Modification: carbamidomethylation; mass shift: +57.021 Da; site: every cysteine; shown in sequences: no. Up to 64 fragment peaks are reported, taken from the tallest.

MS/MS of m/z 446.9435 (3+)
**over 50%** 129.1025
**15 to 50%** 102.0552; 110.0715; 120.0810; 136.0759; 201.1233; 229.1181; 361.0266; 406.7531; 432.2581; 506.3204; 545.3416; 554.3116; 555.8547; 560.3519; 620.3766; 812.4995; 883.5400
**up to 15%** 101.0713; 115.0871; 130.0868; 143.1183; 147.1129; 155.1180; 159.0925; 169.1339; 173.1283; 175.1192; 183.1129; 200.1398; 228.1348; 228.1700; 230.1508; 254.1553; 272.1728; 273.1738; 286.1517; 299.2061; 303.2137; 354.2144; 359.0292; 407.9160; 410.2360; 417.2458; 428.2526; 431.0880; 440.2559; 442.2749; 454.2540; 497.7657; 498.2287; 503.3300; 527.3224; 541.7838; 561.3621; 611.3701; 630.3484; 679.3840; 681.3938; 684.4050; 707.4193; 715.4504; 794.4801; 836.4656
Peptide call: VEVKAPGIIERK
Assignment confidence: favoured
Other contenders: VEVKAPGILERK [outside chance]
The sequence fits with Ile and with Leu.
Measured neutral mass: 1337.809 Da
Marked peaks (best match): 147.1129 = y1 +K | 303.2137 = y2 +R | 432.2581 = y3 +E | 545.3416 = y4 +I | 273.1738 = y4 2+ | 715.4504 = y6 +GI | 812.4995 = y7 +P | 406.7531 = y7 2+ | 883.5400 = y8 +A | 442.2749 = y8 2+ | 506.3204 = y9 2+ +K | 555.8547 = y10 2+ +V | 620.3766 = y11 2+ +E | 229.1181 = b2 +VE | 527.3224 = b5 +VKA | 681.3938 = b7 +PG | 794.4801 = b8 +I | 129.1025 = y1-H2O | 130.0868 = y1-NH3 | 611.3701 = y11-H2O 2+ | 201.1233 = a2 | 200.1398 = internal KA | 228.1700 = internal VK | 286.1517 = internal ER | 299.2061 = internal VKA | 354.2144 = internal KAPG | 428.2526 = internal EVKA | 102.0552 = immonium E

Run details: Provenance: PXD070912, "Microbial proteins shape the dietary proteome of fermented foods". The sample: material: tempeh; extract: SDS lysate, S-Trap tryptic peptides. Proteolytic enzyme: trypsin. How were the spectra acquired? On Orbitrap Exploris 480, using HCD.